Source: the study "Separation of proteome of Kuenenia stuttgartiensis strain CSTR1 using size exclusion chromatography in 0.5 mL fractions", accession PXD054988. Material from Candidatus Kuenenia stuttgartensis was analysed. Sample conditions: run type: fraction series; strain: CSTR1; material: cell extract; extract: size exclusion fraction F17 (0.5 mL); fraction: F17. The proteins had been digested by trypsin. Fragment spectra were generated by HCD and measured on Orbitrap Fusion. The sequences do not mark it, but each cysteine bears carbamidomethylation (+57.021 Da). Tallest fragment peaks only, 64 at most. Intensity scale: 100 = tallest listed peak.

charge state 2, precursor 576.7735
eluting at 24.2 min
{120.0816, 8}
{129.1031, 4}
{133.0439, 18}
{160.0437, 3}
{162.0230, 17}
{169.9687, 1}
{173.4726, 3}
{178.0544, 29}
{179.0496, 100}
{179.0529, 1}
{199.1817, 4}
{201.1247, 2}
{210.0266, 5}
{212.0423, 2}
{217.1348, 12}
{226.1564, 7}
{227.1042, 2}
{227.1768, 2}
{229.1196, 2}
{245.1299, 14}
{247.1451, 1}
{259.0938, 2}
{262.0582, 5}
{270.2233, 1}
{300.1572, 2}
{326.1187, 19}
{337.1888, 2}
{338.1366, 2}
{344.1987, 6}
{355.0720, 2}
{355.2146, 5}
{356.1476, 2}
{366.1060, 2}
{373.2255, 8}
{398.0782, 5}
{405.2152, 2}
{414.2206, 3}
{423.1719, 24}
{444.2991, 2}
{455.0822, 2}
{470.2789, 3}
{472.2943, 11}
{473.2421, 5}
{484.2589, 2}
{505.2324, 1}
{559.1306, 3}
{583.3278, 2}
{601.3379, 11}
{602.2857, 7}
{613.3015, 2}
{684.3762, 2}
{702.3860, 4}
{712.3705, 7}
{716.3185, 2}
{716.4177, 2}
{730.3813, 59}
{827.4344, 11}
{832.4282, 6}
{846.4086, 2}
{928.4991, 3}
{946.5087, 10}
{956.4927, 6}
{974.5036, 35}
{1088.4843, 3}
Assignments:
120.0816 imm F
133.0439 imm C(cam)
179.0496 y(1)
201.1247 int VE-CO
217.1348 int PF-CO
226.1564 b(2)
227.1042 int EP
229.1196 int VE
245.1299 int PF
247.1451 int FV
259.0938 int EE
326.1187 y(2)
338.1366 int EEP-H2O
344.1987 int PFV
355.2146 b(3)-H2O
356.1476 int EEP
373.2255 b(3)
405.2152 b(7)-H2O++
414.2206 b(7)++
423.1719 y(3)
444.2991 a(4)
472.2943 b(4)
473.2421 int PFVE
505.2324 int FVEE
583.3278 b(5)-H2O
601.3379 b(5)
602.2857 int PFVEE
702.3860 a(6)
712.3705 b(6)-H2O
730.3813 b(6)
827.4344 b(7)
946.5087 a(8)
956.4927 b(8)-H2O
974.5036 b(8)
Top candidate: KPFVEEPFC
P(correct): 99%
PTMs: only the fixed ones
Elemental formula: C54H77N11O15S
Precursor mass error: +0.3 ppm
Cleavages seen: 7 of 8
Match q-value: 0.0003
Source protein: Elongation factor G (fusA, Q1Q141)
Residues: 300-308
Observed mass: 1151.532 Da
Stretches of unproven order: K1-P2